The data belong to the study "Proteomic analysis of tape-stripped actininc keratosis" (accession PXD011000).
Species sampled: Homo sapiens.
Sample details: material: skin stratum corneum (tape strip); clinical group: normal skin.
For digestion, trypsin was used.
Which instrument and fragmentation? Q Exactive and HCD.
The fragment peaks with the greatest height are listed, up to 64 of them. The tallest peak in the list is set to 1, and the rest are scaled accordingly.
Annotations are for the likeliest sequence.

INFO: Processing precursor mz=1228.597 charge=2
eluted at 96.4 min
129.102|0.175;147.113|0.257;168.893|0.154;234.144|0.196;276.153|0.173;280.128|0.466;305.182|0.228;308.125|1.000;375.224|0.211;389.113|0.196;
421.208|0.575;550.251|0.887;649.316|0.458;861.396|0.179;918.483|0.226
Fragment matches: y1-18 at 129.102, y1 at 147.113, y2 at 276.153, a2 at 280.128, b2 at 308.125, y3 at 375.224, b3 at 421.208, b4 at 550.251, b5 at 649.316, b7-18 at 861.396, y9 at 918.483
Sequences that fit:
1. [Carbamidomethyl]-SYIEVTEEGTEATAATGSNIVEK (confidence 40%)